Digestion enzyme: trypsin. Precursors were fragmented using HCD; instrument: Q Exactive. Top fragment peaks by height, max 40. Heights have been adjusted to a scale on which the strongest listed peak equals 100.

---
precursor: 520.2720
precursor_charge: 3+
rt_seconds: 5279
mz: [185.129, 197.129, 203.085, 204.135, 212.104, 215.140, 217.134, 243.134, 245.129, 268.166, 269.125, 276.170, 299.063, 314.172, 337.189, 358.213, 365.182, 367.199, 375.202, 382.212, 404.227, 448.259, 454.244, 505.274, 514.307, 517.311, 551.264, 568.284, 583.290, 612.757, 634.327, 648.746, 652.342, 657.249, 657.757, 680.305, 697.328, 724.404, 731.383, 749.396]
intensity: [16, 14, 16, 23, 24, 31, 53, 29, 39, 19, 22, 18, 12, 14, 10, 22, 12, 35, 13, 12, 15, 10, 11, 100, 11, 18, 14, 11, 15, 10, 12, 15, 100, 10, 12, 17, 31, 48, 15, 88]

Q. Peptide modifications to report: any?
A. No.

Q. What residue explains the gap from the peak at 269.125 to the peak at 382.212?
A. Taking the difference yields 113.087, in agreement with leucine or isoleucine (L/I), residue mass 113.084.

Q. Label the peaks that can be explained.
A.
* 505.274 = y(5)
* 652.342 = y(6) +F
* 749.396 = y(7) +P
* 375.202 = y(7)^2
* 212.104 = b(2) +NP
* 269.125 = b(3) +G
* 382.212 = b(4) +L
* 568.284 = b(5) +W
* 697.328 = b(6) +E
* 634.327 = y(6)-H2O
* 731.383 = y(7)-H2O
* 365.182 = b(4)-NH3
* 551.264 = b(5)-NH3
* 680.305 = b(6)-NH3
* 215.140 = int. EL-CO
* 217.134 = int. PF-CO
* 243.134 = int. EL
* 245.129 = int. PF
* 268.166 = int. PGL
* 358.213 = int. LPF
* 454.244 = int. PGLW
* 583.290 = int. PGLWE

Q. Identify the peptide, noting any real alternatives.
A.
  NPGLWELPFGTTAR (99%)

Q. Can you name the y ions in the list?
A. y5, y6 and y7.